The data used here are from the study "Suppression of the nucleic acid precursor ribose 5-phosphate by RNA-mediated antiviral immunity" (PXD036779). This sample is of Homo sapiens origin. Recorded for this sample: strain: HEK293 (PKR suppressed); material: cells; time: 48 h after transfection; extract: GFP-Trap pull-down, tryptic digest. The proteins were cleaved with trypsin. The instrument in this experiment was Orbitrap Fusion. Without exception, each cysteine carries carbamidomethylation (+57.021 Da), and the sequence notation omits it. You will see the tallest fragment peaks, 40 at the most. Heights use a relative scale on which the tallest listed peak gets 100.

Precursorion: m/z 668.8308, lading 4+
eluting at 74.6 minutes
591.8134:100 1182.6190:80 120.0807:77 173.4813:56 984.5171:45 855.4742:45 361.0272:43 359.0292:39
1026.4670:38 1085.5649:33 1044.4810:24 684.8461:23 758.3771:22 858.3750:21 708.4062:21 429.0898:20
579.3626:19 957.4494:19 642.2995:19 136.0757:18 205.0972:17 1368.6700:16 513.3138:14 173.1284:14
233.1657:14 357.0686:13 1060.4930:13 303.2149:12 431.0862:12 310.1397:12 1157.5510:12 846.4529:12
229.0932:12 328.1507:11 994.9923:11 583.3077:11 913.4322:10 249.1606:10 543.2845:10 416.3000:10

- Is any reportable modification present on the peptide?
  None.

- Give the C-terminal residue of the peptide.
  Lysine, i.e. K.

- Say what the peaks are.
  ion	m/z
y9++	591.8134
y9	1182.6190
imm(F)	120.0807
y7	984.5171
y6	855.4742
b10-H2O	1026.4670
y8	1085.5649
b10	1044.4810
y11++	684.8461
y12++	758.3771
b8	858.3750
y5	708.4062
y4	579.3626
b9	957.4494
b6	642.2995
imm(Y)	136.0757
internal FG	205.0972
y11	1368.6700
y2	303.2149
internal EPT-H2O	310.1397
b11	1157.5510
b3	229.0932
internal EPT	328.1507
y8++	543.2845
y3	416.3000

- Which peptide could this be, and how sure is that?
  GGNLYHTDVSLFGEPTEFEYLRK
ID confidence: 0.99
Other contenders: none

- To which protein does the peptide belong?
  Golgin subfamily A member 4 (GOLGA4, Q13439), residues 2158 to 2180.